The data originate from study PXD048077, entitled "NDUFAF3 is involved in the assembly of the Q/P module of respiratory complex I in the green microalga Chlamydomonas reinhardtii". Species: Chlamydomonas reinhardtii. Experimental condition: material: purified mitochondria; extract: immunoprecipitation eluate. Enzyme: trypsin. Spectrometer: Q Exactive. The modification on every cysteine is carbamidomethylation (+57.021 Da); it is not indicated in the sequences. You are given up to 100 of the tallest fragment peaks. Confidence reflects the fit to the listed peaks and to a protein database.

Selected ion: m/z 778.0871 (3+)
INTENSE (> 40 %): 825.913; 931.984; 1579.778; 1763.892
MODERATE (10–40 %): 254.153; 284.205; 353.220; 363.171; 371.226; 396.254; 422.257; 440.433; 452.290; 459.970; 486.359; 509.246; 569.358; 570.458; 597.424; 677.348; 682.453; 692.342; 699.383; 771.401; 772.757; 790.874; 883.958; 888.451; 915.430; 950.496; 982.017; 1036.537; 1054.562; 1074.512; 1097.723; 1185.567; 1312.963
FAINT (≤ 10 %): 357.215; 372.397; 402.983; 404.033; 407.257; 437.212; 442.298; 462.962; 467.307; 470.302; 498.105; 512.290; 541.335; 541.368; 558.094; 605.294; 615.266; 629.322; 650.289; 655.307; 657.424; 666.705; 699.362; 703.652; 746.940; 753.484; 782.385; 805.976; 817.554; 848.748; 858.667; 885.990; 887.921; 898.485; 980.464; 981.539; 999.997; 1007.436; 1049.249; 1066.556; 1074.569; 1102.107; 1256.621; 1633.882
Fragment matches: y7 699.383, y9 +AQ 898.485, y12 +DDK 1256.621, y13++ +P 677.348, y15 +PE 1579.778, y16++ +A 825.913, y17 +L 1763.892, y18++ +V 931.984, y21++ +SVV 1074.569, b4 371.226, b5 +V 470.302, b6 +V 569.358, b7 +L 682.453, b8 +A 753.484, b16 1633.882, b3-H2O 254.153, b4-H2O 353.220, b5-H2O 452.290, a6 541.368, internal-ASVV 357.215, internal-PDDKAQ 655.307
Proposed sequence: LASVVVLAPEPDDKAQPLDAAGR (probable, 90%)
Modifications: none
Mass error: -1.7 ppm
Matched intensity: 47%
Organism: Chlamydomonas reinhardtii
Neutral mass: 2331.239 Da